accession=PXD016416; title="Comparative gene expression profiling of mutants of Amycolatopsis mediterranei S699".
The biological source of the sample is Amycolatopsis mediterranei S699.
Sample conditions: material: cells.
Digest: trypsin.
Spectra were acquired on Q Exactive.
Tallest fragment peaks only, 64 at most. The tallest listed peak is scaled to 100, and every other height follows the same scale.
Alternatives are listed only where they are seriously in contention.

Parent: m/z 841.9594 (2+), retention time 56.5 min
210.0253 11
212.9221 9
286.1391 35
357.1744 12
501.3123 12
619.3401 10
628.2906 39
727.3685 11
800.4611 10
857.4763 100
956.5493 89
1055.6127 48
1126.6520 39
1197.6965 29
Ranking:
- DGLAEAAVVGDLAALAAR, 99%
Mods: none; Chemical formula: C72H123N21O25; Precursor mass error: +2.6 ppm; Share of listed intensity explained: 93%; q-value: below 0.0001; Source protein: DNA repair ATPase (RAM_12125, A0A9R0NUP5); Species: Amycolatopsis mediterranei
Assignments:
ion	m/z
y5	501.3123
y8	800.4611
y9	857.4763
y10	956.5493
y11	1055.6127
y12	1126.6520
y13	1197.6965
b3	286.1391
b4	357.1744
b7	628.2906
b8	727.3685